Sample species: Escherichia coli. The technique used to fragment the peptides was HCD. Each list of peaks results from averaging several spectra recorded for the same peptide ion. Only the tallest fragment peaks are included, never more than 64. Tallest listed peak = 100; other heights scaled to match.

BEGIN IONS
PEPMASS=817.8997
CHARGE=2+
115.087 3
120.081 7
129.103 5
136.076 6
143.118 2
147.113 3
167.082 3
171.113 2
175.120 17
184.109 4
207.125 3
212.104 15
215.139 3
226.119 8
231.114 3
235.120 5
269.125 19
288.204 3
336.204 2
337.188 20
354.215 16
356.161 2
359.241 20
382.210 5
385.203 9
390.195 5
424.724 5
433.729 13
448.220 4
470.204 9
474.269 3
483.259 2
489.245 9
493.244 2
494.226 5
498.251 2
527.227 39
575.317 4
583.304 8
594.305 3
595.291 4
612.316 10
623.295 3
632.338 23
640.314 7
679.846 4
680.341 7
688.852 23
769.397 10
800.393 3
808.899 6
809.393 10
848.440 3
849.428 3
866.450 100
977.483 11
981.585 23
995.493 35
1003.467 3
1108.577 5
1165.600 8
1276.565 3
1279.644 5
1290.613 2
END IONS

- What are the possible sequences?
  Q(pyro)FPNGIEPHGTDALR, probability 99%

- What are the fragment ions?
  120.081 (imm(F)), 143.118 (GI-28 internal), 171.113 (GI internal), 175.120 (y1), 184.109 (PN-28 internal), 207.125 (PH-28 internal), 212.104 (PN internal), 231.114 (a2), 235.120 (PH internal), 269.125 (PNG internal), 288.204 (y2), 356.161 (b3), 359.241 (y3), 382.210 (PNGI internal), 385.203 (y7^2+), 424.724 (y8-18^2+), 433.729 (y8^2+), 470.204 (b4), 474.269 (y4), 489.245 (y9-18^2+), 498.251 (y9^2+), 527.227 (b5), 575.317 (y5), 583.304 (y11^2+), 612.316 (a6), 632.338 (y6), 640.314 (b6), 679.846 (y13-18^2+), 680.341 (y13-17^2+), 688.852 (y13^2+), 769.397 (y7), 808.899 (p-18^2+), 809.393 (p-17^2+), 848.440 (y8-18), 849.428 (y8-17), 866.450 (y8), 977.483 (y9-18), 995.493 (y9), 1003.467 (b9), 1108.577 (y10), 1165.600 (y11), 1276.565 (b12), 1279.644 (y12)